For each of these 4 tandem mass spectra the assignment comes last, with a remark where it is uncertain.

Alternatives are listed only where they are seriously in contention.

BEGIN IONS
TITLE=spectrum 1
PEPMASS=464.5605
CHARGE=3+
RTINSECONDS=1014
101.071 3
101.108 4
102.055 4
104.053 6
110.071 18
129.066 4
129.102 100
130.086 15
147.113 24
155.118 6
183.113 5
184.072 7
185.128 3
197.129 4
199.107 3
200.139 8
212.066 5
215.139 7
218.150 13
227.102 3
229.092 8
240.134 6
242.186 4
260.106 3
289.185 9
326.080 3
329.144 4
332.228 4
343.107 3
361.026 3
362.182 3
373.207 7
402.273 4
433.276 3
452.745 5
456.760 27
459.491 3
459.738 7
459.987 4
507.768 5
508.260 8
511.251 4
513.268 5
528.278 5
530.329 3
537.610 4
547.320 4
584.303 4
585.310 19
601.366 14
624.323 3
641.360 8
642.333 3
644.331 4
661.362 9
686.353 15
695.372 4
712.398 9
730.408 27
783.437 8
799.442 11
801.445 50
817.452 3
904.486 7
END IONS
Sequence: NNMQSGVNNTK(+57.02)K
Conf.: probable, 90%
Mods: carbamidomethylation on K11 | Share of listed intensity explained: 39% | Protein match: NADH dehydrogenase [ubiquinone] iron-sulfur protein 4, mitochondrial (Ndufs4, Q9CXZ1) | Position in protein: 85-96 | Organism: Mus musculus
Ions assigned: 147.113: y1, 332.228: y2, 433.276: y3, 547.320: y4, 661.362: y5, 817.452: y7, 904.486: y8, 452.745: y8^2, 229.092: b2, 129.102: y1-18, 130.086: y1-17, 644.331: y5-17, 799.442: y7-18, 507.768: y9-18^2, 508.260: y9-17^2, 212.066: b2-17, 343.107: b3-17, 101.071: Imm-Q, 101.108: Imm-K, 104.053: Imm-M

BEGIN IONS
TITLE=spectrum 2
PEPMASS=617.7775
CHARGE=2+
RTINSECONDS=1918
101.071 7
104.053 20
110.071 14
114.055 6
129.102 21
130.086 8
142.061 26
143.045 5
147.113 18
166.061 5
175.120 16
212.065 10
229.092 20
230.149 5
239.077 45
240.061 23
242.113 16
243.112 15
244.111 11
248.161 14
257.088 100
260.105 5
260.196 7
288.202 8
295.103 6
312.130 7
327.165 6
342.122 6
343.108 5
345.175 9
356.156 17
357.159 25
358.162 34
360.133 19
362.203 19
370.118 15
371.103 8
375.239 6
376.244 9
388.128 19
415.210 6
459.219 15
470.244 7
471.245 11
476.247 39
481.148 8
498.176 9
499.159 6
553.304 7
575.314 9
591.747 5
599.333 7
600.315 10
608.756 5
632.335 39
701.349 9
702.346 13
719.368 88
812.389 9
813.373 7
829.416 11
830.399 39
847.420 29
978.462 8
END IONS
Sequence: (+27.99)-NNMQSGVNNTK
Conf.: likely, 70%
Ions assigned: 147.113: y1, 248.161: y2, 362.203: y3, 476.247: y4, 575.314: y5, 632.335: y6, 719.368: y7, 847.420: y8, 978.462: y9, 143.045: b1, 257.088: b2, 388.128: b3, 129.102: y1-18, 130.086: y1-17, 230.149: y2-18, 345.175: y3-17, 459.219: y4-17, 702.346: y7-17, 829.416: y8-18, 830.399: y8-17, 415.210: y8-18^2, 239.077: b2-18, 240.061: b2-17, 370.118: b3-18, 371.103: b3-17, 498.176: b4-18, 499.159: b4-17, 229.092: a2, 360.133: a3, 260.105: int(MQ), 101.071: Imm-Q, 104.053: Imm-M

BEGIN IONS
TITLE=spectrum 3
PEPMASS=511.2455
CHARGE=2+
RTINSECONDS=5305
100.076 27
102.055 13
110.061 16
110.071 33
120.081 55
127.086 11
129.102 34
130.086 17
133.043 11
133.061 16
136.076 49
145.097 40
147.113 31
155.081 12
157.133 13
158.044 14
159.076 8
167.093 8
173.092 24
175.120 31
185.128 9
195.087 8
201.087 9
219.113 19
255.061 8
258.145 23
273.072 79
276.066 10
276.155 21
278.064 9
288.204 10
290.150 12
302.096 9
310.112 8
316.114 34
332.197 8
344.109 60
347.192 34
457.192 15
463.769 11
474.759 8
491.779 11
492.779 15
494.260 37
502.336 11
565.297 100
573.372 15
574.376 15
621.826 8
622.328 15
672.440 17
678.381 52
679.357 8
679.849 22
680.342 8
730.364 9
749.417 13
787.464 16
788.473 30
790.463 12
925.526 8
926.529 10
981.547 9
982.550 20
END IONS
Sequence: (+27.99)-EDAIAFAEK
Conf.: probable, 90%
Mods: formylation on the N-terminus | Share of listed intensity explained: 55% | Protein match: NADH dehydrogenase [ubiquinone] iron-sulfur protein 4, mitochondrial (Ndufs4, Q9CXZ1) | Position in protein: 132-140 | Organism: Mus musculus
Ions assigned: 147.113: y1, 276.155: y2, 347.192: y3, 494.260: y4, 565.297: y5, 678.381: y6, 749.417: y7, 158.044: b1, 273.072: b2, 344.109: b3, 457.192: b4, 129.102: y1-18, 130.086: y1-17, 258.145: y2-18, 255.061: b2-18, 316.114: a3, 157.133: int(AI-28), 173.092: int(AE-28), 185.128: int(AI), 201.087: int(AE), 219.113: int(AF), 290.150: int(AFA), 332.197: int(IAF), 102.055: Imm-E, 120.081: Imm-F

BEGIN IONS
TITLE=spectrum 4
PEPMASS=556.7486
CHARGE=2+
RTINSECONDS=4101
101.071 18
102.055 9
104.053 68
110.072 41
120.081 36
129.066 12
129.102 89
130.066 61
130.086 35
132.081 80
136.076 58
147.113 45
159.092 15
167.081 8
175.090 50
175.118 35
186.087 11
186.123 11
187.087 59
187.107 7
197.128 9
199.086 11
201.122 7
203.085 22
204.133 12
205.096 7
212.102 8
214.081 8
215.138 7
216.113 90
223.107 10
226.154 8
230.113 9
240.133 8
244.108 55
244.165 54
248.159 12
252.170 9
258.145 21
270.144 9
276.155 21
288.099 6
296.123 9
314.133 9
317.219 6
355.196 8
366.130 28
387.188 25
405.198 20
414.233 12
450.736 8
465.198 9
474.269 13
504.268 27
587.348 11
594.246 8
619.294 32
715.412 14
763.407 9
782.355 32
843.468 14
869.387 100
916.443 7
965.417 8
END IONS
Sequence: GWSYDVEEK
Conf.: confident, 99%
Mods: none | Share of listed intensity explained: 45% | Protein match: NADH dehydrogenase [ubiquinone] iron-sulfur protein 4, mitochondrial (Ndufs4, Q9CXZ1) | Position in protein: 142-150 | Organism: Mus musculus | Peptide ends: one end was not made by the enzyme
Ions assigned: 147.113: y1, 276.155: y2, 405.198: y3, 504.268: y4, 619.294: y5, 782.355: y6, 869.387: y7, 244.108: b2, 129.102: y1-18, 130.086: y1-17, 258.145: y2-18, 387.188: y3-18, 216.113: a2, 366.130: int(SYD), 465.198: int(SYDV), 102.055: Imm-E, 136.076: Imm-Y, 159.092: Imm-W

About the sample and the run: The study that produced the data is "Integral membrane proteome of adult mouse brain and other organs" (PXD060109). Sample species: Mus musculus. Digest: trypsin.